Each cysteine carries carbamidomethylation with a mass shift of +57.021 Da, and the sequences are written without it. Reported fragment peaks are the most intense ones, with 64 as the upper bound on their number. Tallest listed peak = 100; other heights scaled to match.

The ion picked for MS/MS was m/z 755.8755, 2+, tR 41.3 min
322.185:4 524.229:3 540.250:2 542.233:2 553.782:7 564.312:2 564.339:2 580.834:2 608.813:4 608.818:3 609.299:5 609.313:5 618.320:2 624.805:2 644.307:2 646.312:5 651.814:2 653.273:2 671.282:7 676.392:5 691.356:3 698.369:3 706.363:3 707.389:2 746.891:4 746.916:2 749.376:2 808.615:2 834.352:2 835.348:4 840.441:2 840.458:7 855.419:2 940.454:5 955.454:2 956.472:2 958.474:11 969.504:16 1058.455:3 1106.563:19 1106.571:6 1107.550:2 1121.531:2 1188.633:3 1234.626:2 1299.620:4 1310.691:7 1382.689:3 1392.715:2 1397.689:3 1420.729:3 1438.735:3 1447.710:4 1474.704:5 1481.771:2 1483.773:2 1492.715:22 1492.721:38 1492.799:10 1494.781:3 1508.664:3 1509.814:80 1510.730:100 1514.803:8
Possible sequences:
1. EFQHEYIEFLR [near certain, 99%]
Formula: C71H99N17O20
Precursor mass error: +7.4 ppm
Explained intensity: 39%
Bonds covered: 7 of 10
From protein: ATP synthase subunit alpha (atpA, A0A3M7L6V7)
Organism: Chryseobacterium nematophagum
Observed mass: 1509.736 Da
Assigned peaks: 564.31 [y4], 840.46 [y6 +YI], 969.50 [y7 +E], 1106.56 [y8 +H], 553.78 [y8^2+], 1234.63 [y9 +Q], 691.36 [y10^2+ +F], 542.23 [b4], 671.28 [b5 +E], 834.35 [b6 +Y], 608.81 [y9-H2O^2+], 609.30 [y9-NH3^2+], 524.23 [b4-H2O], 653.27 [b5-H2O], 1058.46 [b8-H2O], 1510.73 [p], 609.31 [y9-H2O^2+ isotope]

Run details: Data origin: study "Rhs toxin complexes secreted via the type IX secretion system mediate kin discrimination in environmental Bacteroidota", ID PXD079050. Sample organism: Chryseobacterium nematophagum. The sample: material: culture supernatant (secreted proteins); time: overnight culture; extract: TCA precipitation. Cleaved with trypsin. Recorded on timsTOF HT.